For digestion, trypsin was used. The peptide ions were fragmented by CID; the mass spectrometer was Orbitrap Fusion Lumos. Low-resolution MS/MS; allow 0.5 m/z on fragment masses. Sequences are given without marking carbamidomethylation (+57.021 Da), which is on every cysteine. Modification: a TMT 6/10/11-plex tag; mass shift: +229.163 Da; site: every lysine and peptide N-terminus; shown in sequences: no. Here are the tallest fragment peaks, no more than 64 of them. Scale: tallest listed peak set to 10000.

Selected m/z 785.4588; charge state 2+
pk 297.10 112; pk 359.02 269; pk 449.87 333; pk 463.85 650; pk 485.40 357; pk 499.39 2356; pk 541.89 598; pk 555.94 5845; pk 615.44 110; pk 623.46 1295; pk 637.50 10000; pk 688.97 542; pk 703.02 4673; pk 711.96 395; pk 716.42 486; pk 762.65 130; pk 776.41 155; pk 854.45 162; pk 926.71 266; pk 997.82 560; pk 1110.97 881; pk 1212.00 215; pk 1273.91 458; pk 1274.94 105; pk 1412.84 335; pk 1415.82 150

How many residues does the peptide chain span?
It has 9 residues.

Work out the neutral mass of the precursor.
1568.903 Da [(m/z − 1.00728) × 2].

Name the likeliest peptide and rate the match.
1. EKPLALYMF - very strong

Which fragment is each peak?
y2 at 297.10; y8 at 1212.00; b2 at 716.42; b4 at 926.71; b4²⁺ at 463.85; b5 at 997.82; b5²⁺ at 499.39; b6 at 1110.97; b6²⁺ at 555.94; b7 at 1273.91; b7²⁺ at 637.50; b8²⁺ at 703.02; b7 13C at 1274.94